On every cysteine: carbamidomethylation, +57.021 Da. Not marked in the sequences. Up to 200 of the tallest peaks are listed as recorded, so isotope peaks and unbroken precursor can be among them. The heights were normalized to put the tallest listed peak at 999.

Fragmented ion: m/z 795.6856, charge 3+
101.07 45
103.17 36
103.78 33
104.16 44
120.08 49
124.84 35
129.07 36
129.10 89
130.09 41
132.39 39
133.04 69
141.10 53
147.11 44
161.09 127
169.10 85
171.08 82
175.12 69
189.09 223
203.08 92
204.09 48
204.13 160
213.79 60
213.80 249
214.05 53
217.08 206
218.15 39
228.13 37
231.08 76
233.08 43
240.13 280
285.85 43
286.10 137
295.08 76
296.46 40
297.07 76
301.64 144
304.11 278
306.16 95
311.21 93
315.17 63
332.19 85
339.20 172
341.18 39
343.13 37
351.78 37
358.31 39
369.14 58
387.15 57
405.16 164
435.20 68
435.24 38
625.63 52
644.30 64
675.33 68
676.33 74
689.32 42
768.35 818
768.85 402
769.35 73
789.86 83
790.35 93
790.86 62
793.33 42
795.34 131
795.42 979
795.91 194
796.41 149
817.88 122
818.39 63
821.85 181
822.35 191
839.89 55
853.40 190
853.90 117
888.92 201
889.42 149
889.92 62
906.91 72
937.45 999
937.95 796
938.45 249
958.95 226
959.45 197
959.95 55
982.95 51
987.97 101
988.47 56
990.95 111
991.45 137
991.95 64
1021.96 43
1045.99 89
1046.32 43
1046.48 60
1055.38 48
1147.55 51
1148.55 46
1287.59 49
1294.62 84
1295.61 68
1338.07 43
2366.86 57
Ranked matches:
* TSDTPAAVP[Oxidation]VACYQSDRDEMR: speculative
Assigned peaks: 240.13 is internal PAA; 304.11 is b3; 189.09 is b2; 822.35 is y13++ isotope; 821.85 is y13++; 339.20 is internal PAAV; 405.16 is b4; 286.10 is b3-H2O; 991.45 is y17++ isotope; 161.09 is a2; 990.95 is y17++; 306.16 is y2; 171.08 is b2-H2O; 906.91 is y15++; 175.12 is y1; 133.04 is imm(C(cam)); 435.20 is y3; 991.95 is y17++ 2nd isotope; 387.15 is b4-H2O; 101.07 is imm(Q); 341.18 is internal TPAA

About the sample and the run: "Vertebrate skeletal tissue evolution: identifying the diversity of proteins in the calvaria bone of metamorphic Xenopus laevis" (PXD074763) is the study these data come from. Taxonomy: Xenopus laevis. Stage NF60 calvaria cleaned with collagenase/trypsin and dried, chondroitinase-treated, then extracted sequentially with 4 M guanidine (E1) and 0.5 M EDTA (E2). SP3 cleanup and trypsin digestion, reversed-phase nanoLC on UltiMate 3000 with Q Exactive HF-X, HCD. The protease here was trypsin. Spectra were recorded on Q Exactive HF-X using HCD fragmentation.